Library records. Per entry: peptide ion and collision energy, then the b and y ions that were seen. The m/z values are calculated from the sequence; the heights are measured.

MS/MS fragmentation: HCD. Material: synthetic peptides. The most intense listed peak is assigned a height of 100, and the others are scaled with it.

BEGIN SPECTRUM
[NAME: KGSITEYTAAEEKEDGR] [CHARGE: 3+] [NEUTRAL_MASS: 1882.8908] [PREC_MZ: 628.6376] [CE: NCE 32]
n | MZ | RelativeIntensity | ion
:-: | :-: | :-: | :-:
1 | 232.1404 | 100 | y2
2 | 476.2100 | 46 | y4
3 | 862.3901 | 39 | y7
4 | 347.1674 | 38 | y3
5 | 604.3049 | 32 | y5
6 | 733.3475 | 32 | y6
7 | 933.4272 | 32 | y8
8 | 749.8364 | 26 | y13++
9 | 878.4052 | 25 | y16++
10 | 467.2173 | 24 | y8++
11 | 616.3301 | 22 | b6
12 | 1004.4644 | 21 | y9
13 | 951.4782 | 18 | b9
14 | 779.3934 | 17 | b7
15 | 634.7913 | 15 | y11++
16 | 880.4411 | 15 | b8
17 | 1105.5120 | 15 | y10
18 | 302.6561 | 15 | y5++
19 | 1022.5153 | 14 | b10
20 | 502.7358 | 14 | y9++
21 | 553.2596 | 13 | y10++
22 | 367.1774 | 11 | y6++
23 | 826.8861 | 10 | b15++
24 | 699.3126 | 10 | y12++
25 | 175.1190 | 10 | y1
26 | 849.8945 | 9 | y15++
27 | 1151.5579 | 9 | b11
28 | 1268.5753 | 8 | y11
29 | 186.1237 | 8 | b2
30 | 440.7242 | 7 | b8++
31 | 386.2398 | 7 | b4
32 | 806.3785 | 6 | y14++
33 | 769.3727 | 5 | b14++
34 | 1280.6005 | 5 | b12
35 | 855.3969 | 5 | b16++
36 | 487.2875 | 3 | b5
37 | 273.1557 | 3 | b3
38 | 1397.6179 | 3 | y12
39 | 576.2826 | 2 | b11++
40 | 1498.6656 | 2 | y13
41 | 511.7613 | 2 | b10++
42 | 137.0815 | 2 | b3++
43 | 390.2003 | 1 | b7++
END SPECTRUM

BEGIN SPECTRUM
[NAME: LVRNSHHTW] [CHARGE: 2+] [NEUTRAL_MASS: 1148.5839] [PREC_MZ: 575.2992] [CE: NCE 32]
n | MZ | RelativeIntensity | ion
:-: | :-: | :-: | :-:
1 | 707.3947 | 100 | b6
2 | 473.2543 | 62 | b8++
3 | 422.7305 | 39 | b7++
4 | 306.1448 | 22 | y2
5 | 844.4537 | 21 | b7
6 | 443.2037 | 15 | y3
7 | 205.0972 | 8 | y1
8 | 570.3358 | 5 | b5
END SPECTRUM

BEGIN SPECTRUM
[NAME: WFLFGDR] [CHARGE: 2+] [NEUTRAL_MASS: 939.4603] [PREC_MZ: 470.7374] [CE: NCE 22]
n | MZ | RelativeIntensity | ion
:-: | :-: | :-: | :-:
1 | 607.3198 | 100 | y5
2 | 334.1550 | 39 | b2
3 | 494.2358 | 38 | y4
4 | 754.3882 | 28 | y6
5 | 347.1674 | 10 | y3
6 | 447.2391 | 9 | b3
7 | 175.1190 | 3 | y1
8 | 594.3075 | 1 | b4
9 | 304.1635 | 1 | y5++
10 | 377.6978 | 1 | y6++
11 | 766.3559 | 1 | b6
END SPECTRUM

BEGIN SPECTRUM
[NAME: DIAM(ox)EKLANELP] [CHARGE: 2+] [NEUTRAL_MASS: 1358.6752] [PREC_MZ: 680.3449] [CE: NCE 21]
n | MZ | RelativeIntensity | ion
:-: | :-: | :-: | :-:
1 | 566.2712 | 100 | b10++
2 | 622.8132 | 64 | b11++
3 | 116.0706 | 47 | y1
4 | 1244.6191 | 35 | b11
5 | 1131.5350 | 33 | b10
6 | 229.1547 | 11 | y2
7 | 888.4495 | 6 | b8
8 | 229.1183 | 4 | b2
9 | 501.7499 | 3 | b9++
10 | 817.4124 | 3 | b7
11 | 576.2334 | 3 | b5
12 | 447.1908 | 2 | b4
13 | 300.1554 | 2 | b3
14 | 1002.4924 | 2 | b9
15 | 472.2402 | 2 | y4
16 | 656.3614 | 1 | y6
17 | 1060.5343 | 1 | y9
END SPECTRUM

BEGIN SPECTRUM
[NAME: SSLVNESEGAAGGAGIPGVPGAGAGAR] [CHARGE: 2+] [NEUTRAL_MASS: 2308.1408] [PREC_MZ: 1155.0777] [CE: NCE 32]
n | MZ | RelativeIntensity | ion
:-: | :-: | :-: | :-:
1 | 909.4901 | 100 | y11
2 | 656.3475 | 77 | y8
3 | 1079.5956 | 18 | y13
4 | 1264.6757 | 17 | y16
5 | 1335.7128 | 12 | y17
6 | 175.1190 | 11 | y1
7 | 1463.7714 | 9 | y19
8 | 303.1775 | 7 | y3
9 | 431.2361 | 6 | y5
10 | 1207.6542 | 5 | y15
11 | 1406.7499 | 5 | y18
12 | 1592.8140 | 5 | y20
13 | 974.4425 | 5 | b10
14 | 1150.6327 | 5 | y14
15 | 288.1554 | 5 | b3
16 | 1679.8459 | 4 | y21
END SPECTRUM

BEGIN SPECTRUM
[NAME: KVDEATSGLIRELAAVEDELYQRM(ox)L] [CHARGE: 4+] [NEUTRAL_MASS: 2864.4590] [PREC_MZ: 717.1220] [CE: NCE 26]
n | MZ | RelativeIntensity | ion
:-: | :-: | :-: | :-:
1 | 726.3604 | 100 | y5
2 | 777.9279 | 88 | b15++
3 | 1014.0182 | 71 | b19++
4 | 827.4622 | 70 | b16++
5 | 563.2970 | 55 | y4
6 | 949.4969 | 46 | b18++
7 | 727.3532 | 46 | y12++
8 | 742.4094 | 39 | b14++
9 | 891.9835 | 37 | b17++
10 | 435.2384 | 30 | y3
11 | 363.6838 | 27 | y5++
12 | 839.4444 | 25 | y6
13 | 1070.5602 | 25 | b20++
14 | 706.8908 | 15 | b13++
15 | 132.1019 | 12 | y1
16 | 420.2258 | 11 | y6++
17 | 863.1169 | 10 | b23+++
18 | 279.1373 | 9 | y2
19 | 913.1286 | 9 | y24+++
20 | 1083.5139 | 8 | y8
21 | 912.1287 | 8 | b24+++
22 | 968.4870 | 7 | y7
23 | 712.3770 | 5 | y18+++
24 | 650.3488 | 4 | b12++
25 | 551.9772 | 4 | b16+++
26 | 543.2773 | 3 | b5
END SPECTRUM

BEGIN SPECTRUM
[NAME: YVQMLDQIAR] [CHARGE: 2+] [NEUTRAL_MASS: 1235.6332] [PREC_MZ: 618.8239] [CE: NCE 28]
n | MZ | RelativeIntensity | ion
:-: | :-: | :-: | :-:
1 | 974.5088 | 100 | y8
2 | 846.4502 | 84 | y7
3 | 715.4097 | 56 | y6
4 | 602.3256 | 50 | y5
5 | 391.1976 | 40 | b3
6 | 263.1390 | 37 | b2
7 | 487.2987 | 20 | y4
8 | 487.7580 | 19 | y8++
9 | 246.1561 | 15 | y2
10 | 359.2401 | 9 | y3
11 | 175.1190 | 8 | y1
12 | 522.2381 | 8 | b4
13 | 1073.5771 | 6 | y9
14 | 358.2085 | 5 | y6++
15 | 537.2922 | 4 | y9++
16 | 635.3221 | 3 | b5
17 | 750.3491 | 1 | b6
18 | 991.4918 | 1 | b8
19 | 878.4077 | 1 | b7
END SPECTRUM

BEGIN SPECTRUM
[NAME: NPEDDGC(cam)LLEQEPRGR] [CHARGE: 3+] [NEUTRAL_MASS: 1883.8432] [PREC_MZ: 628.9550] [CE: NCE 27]
n | MZ | RelativeIntensity | ion
:-: | :-: | :-: | :-:
1 | 772.8597 | 100 | y13++
2 | 657.8328 | 78 | y11++
3 | 837.3810 | 59 | y14++
4 | 715.3463 | 44 | y12++
5 | 549.3067 | 39 | y9++
6 | 492.7647 | 36 | y8++
7 | 436.2227 | 25 | y7++
8 | 212.1030 | 13 | b2
9 | 885.9074 | 10 | y15++
10 | 371.7014 | 10 | y6++
11 | 341.1456 | 9 | b3
12 | 243.1508 | 9 | y4++
13 | 485.2943 | 6 | y4
14 | 456.1725 | 3 | b4
15 | 307.6721 | 2 | y5++
16 | 571.1995 | 2 | b5
17 | 742.3954 | 1 | y6
18 | 175.1190 | 1 | y1
19 | 232.1404 | 1 | y2
20 | 871.4380 | 1 | y7
21 | 788.2516 | 1 | b7
22 | 614.3369 | 1 | y5
23 | 901.3356 | 1 | b8
END SPECTRUM

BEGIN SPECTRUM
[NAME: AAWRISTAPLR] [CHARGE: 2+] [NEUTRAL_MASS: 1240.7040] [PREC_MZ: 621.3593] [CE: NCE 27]
n | MZ | RelativeIntensity | ion
:-: | :-: | :-: | :-:
1 | 175.1190 | 100 | y1
2 | 1067.5996 | 73 | b10
3 | 857.4628 | 54 | b8
4 | 757.4567 | 36 | y7
5 | 644.3726 | 35 | y6
6 | 477.7614 | 23 | b9++
7 | 485.2619 | 20 | b4
8 | 557.3406 | 18 | y5
9 | 385.2558 | 14 | y3
END SPECTRUM

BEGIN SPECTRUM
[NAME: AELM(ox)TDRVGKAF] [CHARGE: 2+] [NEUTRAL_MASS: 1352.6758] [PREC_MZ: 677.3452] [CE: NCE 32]
n | MZ | RelativeIntensity | ion
:-: | :-: | :-: | :-:
1 | 201.0870 | 100 | b2
2 | 893.4839 | 76 | y8
3 | 577.3054 | 54 | y10++
4 | 594.8057 | 48 | b11++
5 | 314.1711 | 36 | b3
6 | 1040.5193 | 35 | y9
7 | 237.1234 | 30 | y2
8 | 166.0863 | 27 | y1
9 | 792.4363 | 19 | y7
10 | 520.7633 | 19 | y9++
11 | 559.2872 | 18 | b10++
12 | 989.4720 | 17 | b9
13 | 1153.6034 | 17 | y10
14 | 932.4506 | 16 | b8
15 | 833.3822 | 13 | b7
16 | 461.2065 | 11 | b4
17 | 641.8267 | 11 | y11++
18 | 422.2398 | 11 | y4
19 | 365.2183 | 10 | y3
20 | 1117.5670 | 8 | b10
21 | 447.2456 | 4 | y8++
22 | 339.2083 | 3 | y6++
END SPECTRUM

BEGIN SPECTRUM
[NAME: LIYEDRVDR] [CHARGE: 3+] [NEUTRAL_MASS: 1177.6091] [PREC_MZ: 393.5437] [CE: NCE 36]
n | MZ | RelativeIntensity | ion
:-: | :-: | :-: | :-:
1 | 175.1190 | 100 | y1
2 | 476.7278 | 72 | y7++
3 | 330.6748 | 43 | y5++
4 | 273.1613 | 42 | y4++
5 | 533.2698 | 24 | y8++
6 | 389.2143 | 17 | y3
7 | 290.1459 | 13 | y2
8 | 395.1961 | 8 | y6++
9 | 445.2425 | 7 | b7++
10 | 227.1754 | 2 | b2
END SPECTRUM

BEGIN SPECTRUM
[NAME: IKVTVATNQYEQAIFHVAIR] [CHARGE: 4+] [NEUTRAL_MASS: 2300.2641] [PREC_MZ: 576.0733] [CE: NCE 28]
n | MZ | RelativeIntensity | ion
:-: | :-: | :-: | :-:
1 | 673.8644 | 100 | y11++
2 | 592.3328 | 84 | y10++
3 | 527.8115 | 35 | y9++
4 | 737.8937 | 32 | y12++
5 | 742.4359 | 29 | y6
6 | 612.4079 | 20 | b6
7 | 463.7822 | 20 | y8++
8 | 794.9152 | 17 | y13++
9 | 595.3674 | 17 | y5
10 | 541.3708 | 16 | b5
11 | 242.1863 | 14 | b2
12 | 371.7216 | 13 | y6++
13 | 478.2822 | 12 | b9++
14 | 428.2636 | 12 | y7++
15 | 713.4556 | 12 | b7
16 | 458.3085 | 11 | y4
17 | 359.2401 | 11 | y3
18 | 855.5200 | 10 | y7
19 | 955.5571 | 10 | b9
20 | 530.2792 | 9 | y13+++
21 | 827.4985 | 9 | b8
22 | 926.5571 | 8 | y8
23 | 175.1190 | 8 | y1
24 | 414.2529 | 7 | b8++
25 | 449.5787 | 7 | y11+++
26 | 442.3024 | 6 | b4
27 | 341.2547 | 6 | b3
28 | 298.1874 | 5 | y5++
29 | 880.9576 | 5 | y15++
30 | 845.4390 | 5 | y14++
31 | 563.9617 | 5 | y14+++
32 | 587.6408 | 4 | y15+++
33 | 1054.6156 | 3 | y9
34 | 288.2030 | 3 | y2
35 | 559.8138 | 2 | b10++
36 | 922.4887 | 2 | b16++
37 | 930.4918 | 2 | y16++
38 | 620.6636 | 2 | y16+++
39 | 395.2242 | 2 | y10+++
40 | 648.3510 | 2 | b17+++
41 | 306.7076 | 1 | b6++
END SPECTRUM

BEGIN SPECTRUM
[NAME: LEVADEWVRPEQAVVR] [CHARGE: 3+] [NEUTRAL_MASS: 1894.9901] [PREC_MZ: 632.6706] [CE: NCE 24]
n | MZ | RelativeIntensity | ion
:-: | :-: | :-: | :-:
1 | 827.4390 | 100 | y14++
2 | 777.9048 | 55 | y13++
3 | 243.1339 | 54 | b2
4 | 742.3862 | 24 | y12++
5 | 891.9603 | 17 | y15++
6 | 684.8727 | 11 | y11++
7 | 620.3515 | 11 | y10++
8 | 342.2024 | 9 | b3
9 | 477.7776 | 7 | y8++
10 | 527.3118 | 5 | y9++
11 | 798.4468 | 2 | y7
12 | 413.2395 | 2 | b4
13 | 175.1190 | 1 | y1
14 | 528.2664 | 1 | b5
15 | 572.3515 | 1 | y5
16 | 399.7271 | 1 | y7++
17 | 549.7825 | 1 | b9++
18 | 843.3883 | 1 | b7
19 | 657.3090 | 1 | b6
20 | 942.4567 | 1 | b8
21 | 444.2929 | 1 | y4
END SPECTRUM

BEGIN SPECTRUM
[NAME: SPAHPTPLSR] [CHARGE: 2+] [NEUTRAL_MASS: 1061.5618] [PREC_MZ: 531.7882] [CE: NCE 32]
n | MZ | RelativeIntensity | ion
:-: | :-: | :-: | :-:
1 | 670.3882 | 100 | y6
2 | 393.1881 | 23 | b4
3 | 404.2272 | 23 | y7++
4 | 807.4471 | 8 | y7
5 | 878.4843 | 7 | y8
6 | 488.2722 | 6 | y9++
7 | 472.2878 | 5 | y4
8 | 185.0921 | 4 | b2
9 | 573.3355 | 4 | y5
10 | 175.1190 | 3 | y1
11 | 439.7458 | 3 | y8++
12 | 256.1292 | 3 | b3
13 | 335.6978 | 2 | y6++
14 | 801.4254 | 1 | b8
15 | 444.7323 | 1 | b9++
16 | 262.1510 | 1 | y2
17 | 591.2885 | 1 | b6
18 | 888.4574 | 1 | b9
END SPECTRUM